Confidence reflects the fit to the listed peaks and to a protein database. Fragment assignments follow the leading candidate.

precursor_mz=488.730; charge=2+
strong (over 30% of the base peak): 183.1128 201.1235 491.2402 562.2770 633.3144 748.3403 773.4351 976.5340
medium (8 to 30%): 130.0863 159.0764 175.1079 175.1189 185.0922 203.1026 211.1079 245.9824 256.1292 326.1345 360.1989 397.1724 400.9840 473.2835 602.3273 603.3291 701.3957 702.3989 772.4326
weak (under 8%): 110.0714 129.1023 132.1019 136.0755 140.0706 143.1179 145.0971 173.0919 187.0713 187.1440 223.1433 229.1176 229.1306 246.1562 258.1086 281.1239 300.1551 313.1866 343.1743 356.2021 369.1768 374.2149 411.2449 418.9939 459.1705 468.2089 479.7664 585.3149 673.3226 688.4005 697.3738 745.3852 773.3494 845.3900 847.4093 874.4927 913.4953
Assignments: y1 175.1189; y2 246.1562; y3 360.1989; y4 491.2402; y5 562.2770; y6 633.3144; y7 748.3403; y8 847.4093; b2 229.1176; y2-NH3 229.1306; y3-NH3 343.1743; b2-H2O 211.1079; b3-H2O 326.1345; b4-H2O 397.1724; b5-H2O 468.2089; a2 201.1235; DA-CO internal 159.0764; DA internal 187.0713; DAA internal 258.1086
Match: EVDAAMNAR (confidence 0.99)
Modifications: none | Elemental formula: C38H65N13O15S | Calculated monoisotopic mass: 975.4444 Da | Explained intensity: 46% | Backbone bonds with an ion: 8 of 8 | Measured neutral mass: 975.445 Da | Order not shown by the fragments: none

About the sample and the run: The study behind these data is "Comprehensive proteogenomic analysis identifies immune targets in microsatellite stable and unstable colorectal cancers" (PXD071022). Taxon: Homo sapiens. Conditions of this sample: material: primary tumor tissue (colon); clinical group: colorectal adenocarcinoma; extract: HLA class I peptides (W6/32 immunoprecipitation). Take into account that no protease digestion was applied to these peptides. Instrument | Orbitrap Ascend.